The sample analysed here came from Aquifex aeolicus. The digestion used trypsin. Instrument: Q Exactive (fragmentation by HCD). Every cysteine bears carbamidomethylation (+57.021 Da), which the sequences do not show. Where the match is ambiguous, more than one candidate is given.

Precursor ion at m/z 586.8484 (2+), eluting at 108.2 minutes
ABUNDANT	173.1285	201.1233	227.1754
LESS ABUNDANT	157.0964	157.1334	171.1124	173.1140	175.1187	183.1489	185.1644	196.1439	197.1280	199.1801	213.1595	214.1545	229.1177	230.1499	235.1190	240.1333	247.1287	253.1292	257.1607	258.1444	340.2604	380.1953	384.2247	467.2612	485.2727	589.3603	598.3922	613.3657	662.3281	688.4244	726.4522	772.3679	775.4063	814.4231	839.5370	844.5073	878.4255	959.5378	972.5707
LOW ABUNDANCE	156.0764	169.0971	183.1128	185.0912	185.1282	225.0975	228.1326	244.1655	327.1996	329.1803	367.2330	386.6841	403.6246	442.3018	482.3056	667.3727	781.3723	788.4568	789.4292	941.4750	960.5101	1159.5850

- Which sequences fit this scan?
  #1 TVGAGVVTKILD - confident

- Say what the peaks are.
  157.0964 (int(VG)), 173.1285 (a2), 183.1128 (b2-H2O), 199.1801 (int(IL-CO)), 201.1233 (b2), 227.1754 (int(IL)), 228.1326 (int(VGA)), 229.1177 (y2-H2O), 230.1499 (a3), 240.1333 (b3-H2O), 247.1287 (y2), 258.1444 (b3), 327.1996 (int(AGVV)), 329.1803 (b4), 442.3018 (int(VTKI)), 467.2612 (b6-H2O), 485.2727 (b6), 589.3603 (y5), 667.3727 (b8-H2O), 688.4244 (y6), 844.5073 (y8), 972.5707 (y10)

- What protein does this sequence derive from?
  Elongation factor Tu (tufA, O66429), residues 394 to 405.